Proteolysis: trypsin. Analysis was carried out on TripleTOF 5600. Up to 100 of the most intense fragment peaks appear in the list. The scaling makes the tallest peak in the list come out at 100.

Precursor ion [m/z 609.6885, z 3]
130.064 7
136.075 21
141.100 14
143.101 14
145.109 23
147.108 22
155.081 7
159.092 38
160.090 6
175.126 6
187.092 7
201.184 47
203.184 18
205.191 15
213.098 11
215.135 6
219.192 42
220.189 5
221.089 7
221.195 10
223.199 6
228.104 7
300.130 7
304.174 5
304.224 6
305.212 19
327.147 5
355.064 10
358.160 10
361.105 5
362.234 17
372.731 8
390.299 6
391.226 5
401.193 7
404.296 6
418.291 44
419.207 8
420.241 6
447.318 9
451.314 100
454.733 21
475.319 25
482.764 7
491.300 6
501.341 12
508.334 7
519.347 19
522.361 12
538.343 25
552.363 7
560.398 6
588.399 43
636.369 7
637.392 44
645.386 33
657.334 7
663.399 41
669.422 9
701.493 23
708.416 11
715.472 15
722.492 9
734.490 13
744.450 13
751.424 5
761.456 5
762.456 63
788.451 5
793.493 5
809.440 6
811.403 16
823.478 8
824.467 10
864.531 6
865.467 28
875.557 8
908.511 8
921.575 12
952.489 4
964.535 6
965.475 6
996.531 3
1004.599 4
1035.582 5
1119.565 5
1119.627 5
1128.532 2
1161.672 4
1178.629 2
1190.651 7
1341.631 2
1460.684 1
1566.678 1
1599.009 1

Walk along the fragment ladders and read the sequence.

Precursor (3+) at m/z 609.6885: neutral mass 1826.044 Da.

y series, read from the C-terminus, beginning at water plus a proton (19.018):
y1 451.314: +432.296 = K(+304.21)
y2 637.392: +186.078 = W
y(n) 952.489: +315.097 = residues left unassigned
Last y ion to MH+: 874.56 = residues left unassigned

b series, read from the N-terminus, starting from a proton (1.007):
b1 418.291: +417.284 = L/I with the terminal +304.21
b2 519.347: +101.056 = T
b4 663.399: +144.052 = a gap consistent with G + S
b5 762.456: +99.057 = V
b6 875.557: +113.101 = L/I
b7 1004.599: +129.042 = E
b8 1119.627: +115.028 = D
b9 1190.651: +71.024 = A
The whole peptide (MH+ - H2O) lies 618.39 above the last b ion, matching a gap consistent with K(+304.21) + W

Sequence with mass gaps: (itraq8)-LT{144.052}VLEDAWK(itraq8). L stands for leucine or isoleucine, which have the same mass.

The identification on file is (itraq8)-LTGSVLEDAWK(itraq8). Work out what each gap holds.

Gap 144.052 -> GS (144.053)
Calculated mass 1826.040 Da; observed 1826.044 Da.

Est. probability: 0.99
Ion assignments: 159.09 immonium W, 305.21 intact tag, 358.16 internal LED, 390.30 a(1), 418.29 b(1), 451.31 y(1), 501.34 b(2)-H2O, 519.35 b(2), 637.39 y(2), 645.39 b(4)-H2O, 663.40 b(4), 744.45 b(5)-H2O, 762.46 b(5), 875.56 b(6), 952.49 y(5), 1004.60 b(7), 1119.63 b(8), 1190.65 b(9)